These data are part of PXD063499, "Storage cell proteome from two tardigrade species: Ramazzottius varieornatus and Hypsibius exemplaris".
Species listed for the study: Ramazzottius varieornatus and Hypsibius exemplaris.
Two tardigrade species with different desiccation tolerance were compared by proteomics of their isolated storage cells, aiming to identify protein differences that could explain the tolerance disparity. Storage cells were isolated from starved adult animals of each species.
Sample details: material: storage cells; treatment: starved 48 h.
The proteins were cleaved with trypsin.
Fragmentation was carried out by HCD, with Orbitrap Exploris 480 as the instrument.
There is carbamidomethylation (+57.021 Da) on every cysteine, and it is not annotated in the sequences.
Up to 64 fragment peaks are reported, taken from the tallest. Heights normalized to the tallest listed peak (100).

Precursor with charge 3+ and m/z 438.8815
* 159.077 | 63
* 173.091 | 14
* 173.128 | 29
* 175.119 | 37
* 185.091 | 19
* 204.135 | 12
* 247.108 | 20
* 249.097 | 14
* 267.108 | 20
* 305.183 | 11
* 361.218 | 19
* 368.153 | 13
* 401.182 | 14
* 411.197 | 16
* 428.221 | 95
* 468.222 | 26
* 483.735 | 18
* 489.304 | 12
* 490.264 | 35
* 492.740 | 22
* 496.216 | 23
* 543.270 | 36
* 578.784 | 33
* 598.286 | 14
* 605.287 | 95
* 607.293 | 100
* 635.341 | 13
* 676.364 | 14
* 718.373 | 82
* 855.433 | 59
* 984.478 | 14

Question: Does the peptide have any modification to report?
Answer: Nope.

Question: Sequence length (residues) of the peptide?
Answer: It has 12 residues.

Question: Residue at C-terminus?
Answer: Residue: arginine (R).

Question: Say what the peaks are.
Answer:
607.293,y11²⁺
428.221,y7²⁺
605.287,y5
718.373,y6
159.077,b2
855.433,y7
175.119,y1
543.270,y9²⁺
490.264,y4
578.784,y10²⁺
492.740,y8²⁺
267.108,internal EH
361.218,y3
483.735,y8-H2O²⁺
598.286,y11-H2O²⁺
984.478,y8
249.097,internal EH-H2O
173.091,internal AT

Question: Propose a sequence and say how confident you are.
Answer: TGATEHIDESVR 99%

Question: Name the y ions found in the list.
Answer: y1, y3, y4, y5, y6, y7, y8, y9, y10 and y11.

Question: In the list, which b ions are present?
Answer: b2.

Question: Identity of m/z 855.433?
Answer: That peak, m/z 855.433, is y7: the last 7 residues (HIDESVR), charge 1+.

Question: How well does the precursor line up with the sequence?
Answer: With a calculated m/z of 438.8810, the error comes to +1.1 ppm.